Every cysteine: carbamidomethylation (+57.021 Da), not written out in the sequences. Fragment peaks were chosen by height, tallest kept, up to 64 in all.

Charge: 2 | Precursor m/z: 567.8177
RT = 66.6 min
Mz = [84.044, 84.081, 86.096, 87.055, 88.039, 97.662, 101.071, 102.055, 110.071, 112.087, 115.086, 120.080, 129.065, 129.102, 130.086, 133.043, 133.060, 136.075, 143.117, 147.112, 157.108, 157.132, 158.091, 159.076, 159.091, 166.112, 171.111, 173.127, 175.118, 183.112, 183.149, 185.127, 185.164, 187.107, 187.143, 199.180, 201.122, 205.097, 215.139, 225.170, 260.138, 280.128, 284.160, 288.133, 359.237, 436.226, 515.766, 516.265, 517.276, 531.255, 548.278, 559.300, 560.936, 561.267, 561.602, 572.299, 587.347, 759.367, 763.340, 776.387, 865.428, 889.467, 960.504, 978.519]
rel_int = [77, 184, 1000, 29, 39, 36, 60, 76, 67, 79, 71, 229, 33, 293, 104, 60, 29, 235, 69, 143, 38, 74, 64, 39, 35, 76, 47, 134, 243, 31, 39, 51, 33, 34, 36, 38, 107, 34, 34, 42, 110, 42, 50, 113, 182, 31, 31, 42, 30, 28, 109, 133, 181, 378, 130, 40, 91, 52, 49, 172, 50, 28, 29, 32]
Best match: RLYDIDIAR
Confidence in the match: firm, 99%
Molecular formula: C50H83N15O15
Calculated mass: 1133.6193 Da
Matched intensity: 42%
Bonds covered: 6 of 8
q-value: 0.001
Observed mass: 1133.621 Da
Ion assignments: Imm-L/I = 86.096, y1 = 175.118, Imm-Y = 136.075, y3 = 359.237, b6 = 776.387, precursor-NH3^2 = 559.300, b4 = 548.278, y5 = 587.347, Imm-R-NH3 = 112.087, y1-NH3 = 158.091, b6-NH3 = 759.367, y7 = 865.428, Imm-D = 88.039, y1-H2O = 157.108, y8 = 978.519, b7-H2O^2 = 436.226, b8 = 960.504, b7 = 889.467, b4-NH3 = 531.255

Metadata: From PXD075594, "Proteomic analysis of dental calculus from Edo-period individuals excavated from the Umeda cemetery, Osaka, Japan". Recorded for this sample: organism: Homo sapiens; material: dental calculus (archaeological). Digested with trypsin. MS/MS on Q Exactive Plus, fragmentation by HCD.